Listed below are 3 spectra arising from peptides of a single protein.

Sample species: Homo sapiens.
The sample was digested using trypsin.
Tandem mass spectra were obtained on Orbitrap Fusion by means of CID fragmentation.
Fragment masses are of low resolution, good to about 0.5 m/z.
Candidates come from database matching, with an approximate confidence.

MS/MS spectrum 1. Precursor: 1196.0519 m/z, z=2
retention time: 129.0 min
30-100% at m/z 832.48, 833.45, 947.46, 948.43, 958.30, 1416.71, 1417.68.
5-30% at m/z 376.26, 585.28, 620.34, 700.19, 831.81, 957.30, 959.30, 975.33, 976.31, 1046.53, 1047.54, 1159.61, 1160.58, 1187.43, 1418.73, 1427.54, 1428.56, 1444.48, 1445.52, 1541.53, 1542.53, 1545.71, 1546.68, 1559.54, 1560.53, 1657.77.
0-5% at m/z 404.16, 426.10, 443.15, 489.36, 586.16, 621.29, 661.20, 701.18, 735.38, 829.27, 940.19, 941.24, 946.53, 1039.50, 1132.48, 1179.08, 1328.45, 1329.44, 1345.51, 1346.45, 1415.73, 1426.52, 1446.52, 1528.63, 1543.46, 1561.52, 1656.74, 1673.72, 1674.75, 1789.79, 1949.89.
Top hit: QWQC(+57.02)DQEPC(+57.02)LVDPDMIK(+229.16) (prob. 99%)
Fragment ions: 376.26 = y1, 426.10 = b3-NH3, 443.15 = b3, 489.36 = y2, 585.28 = b4-H2O, 620.34 = y3, 621.29 = y3 M+1, 700.19 = b5-H2O, 735.38 = y4, 829.27 = b6-NH3, 832.48 = y5, 833.45 = y5 M+1, 947.46 = y6, 948.43 = y6 M+1, 957.30 = b7-H2O, 958.30 = b7-NH3, 959.30 = b7-NH3 M+1, 975.33 = b7, 976.31 = b7 M+1, 1046.53 = y7, 1047.54 = y7 M+1, 1159.61 = y8, 1328.45 = b10-NH3, 1329.44 = b10-NH3 M+1, 1345.51 = b10, 1416.71 = y10, 1426.52 = b11-H2O, 1427.54 = b11-NH3, 1428.56 = b11-NH3 M+1, 1444.48 = b11, 1528.63 = y11-NH3, 1541.53 = b12-H2O, 1542.53 = b12-NH3, 1543.46 = b12-NH3 M+1, 1545.71 = y11, 1559.54 = b12, 1673.72 = y12, 1674.75 = y12 M+1

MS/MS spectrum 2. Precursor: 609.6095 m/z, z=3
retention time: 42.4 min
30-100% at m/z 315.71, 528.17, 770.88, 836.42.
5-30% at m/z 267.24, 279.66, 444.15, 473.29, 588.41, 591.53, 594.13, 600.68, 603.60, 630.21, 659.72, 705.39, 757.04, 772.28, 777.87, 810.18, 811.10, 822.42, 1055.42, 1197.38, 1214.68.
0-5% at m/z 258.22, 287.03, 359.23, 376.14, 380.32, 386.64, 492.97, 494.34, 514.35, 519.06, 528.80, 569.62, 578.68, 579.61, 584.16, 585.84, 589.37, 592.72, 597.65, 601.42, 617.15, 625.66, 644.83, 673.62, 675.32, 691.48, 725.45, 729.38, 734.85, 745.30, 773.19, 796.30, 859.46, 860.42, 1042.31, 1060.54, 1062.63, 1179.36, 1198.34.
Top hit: (+229.16)-ERDEAGPAPPC(+57.02)MMH (prob. 99%)
Fragment ions: 287.03 = y2, 315.71 = b3++, 359.23 = b1, 528.17 = b8++, 630.21 = b3, 675.32 = y5, 705.39 = b11++, 734.85 = y13++, 770.88 = b12++, 772.28 = y6, 773.19 = y6 M+1, 836.42 = b13++, 1055.42 = b8, 1197.38 = y11, 1198.34 = y11 M+1

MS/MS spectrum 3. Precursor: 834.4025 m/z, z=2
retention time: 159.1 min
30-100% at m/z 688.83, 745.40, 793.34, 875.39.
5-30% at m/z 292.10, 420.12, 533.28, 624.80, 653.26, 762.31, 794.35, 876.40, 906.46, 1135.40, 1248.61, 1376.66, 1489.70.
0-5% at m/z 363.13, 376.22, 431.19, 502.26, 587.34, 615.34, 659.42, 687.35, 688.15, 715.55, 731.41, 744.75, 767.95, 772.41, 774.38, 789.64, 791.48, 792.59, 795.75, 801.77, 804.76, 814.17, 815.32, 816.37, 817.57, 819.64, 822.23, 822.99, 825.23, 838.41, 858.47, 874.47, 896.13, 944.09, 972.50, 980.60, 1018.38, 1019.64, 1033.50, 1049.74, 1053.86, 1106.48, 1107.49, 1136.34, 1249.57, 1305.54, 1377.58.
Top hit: (+229.16)-ADDC(+57.02)ALPYLGAIC(+57.02) (prob. 99%)
Fragment ions: 292.10 = y2, 363.13 = y3, 420.12 = y4, 533.28 = y5, 762.31 = b5, 793.34 = y7, 794.35 = y7 M+1, 875.39 = b6, 876.40 = b6 M+1, 906.46 = y8, 1135.40 = b8, 1136.34 = b8 M+1, 1248.61 = b9, 1249.57 = b9 M+1, 1305.54 = b10, 1376.66 = b11, 1377.58 = b11 M+1, 1489.70 = b12

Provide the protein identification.
Tubulointerstitial nephritis antigen-like (TINAGL1, Q9GZM7).

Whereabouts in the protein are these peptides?
ADDCALPYLGAIC (59-71), QWQCDQEPCLVDPDMIK (132-148), ERDEAGPAPPCMMH (299-312).

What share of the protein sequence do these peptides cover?
44 of 467 residues, which is 9%.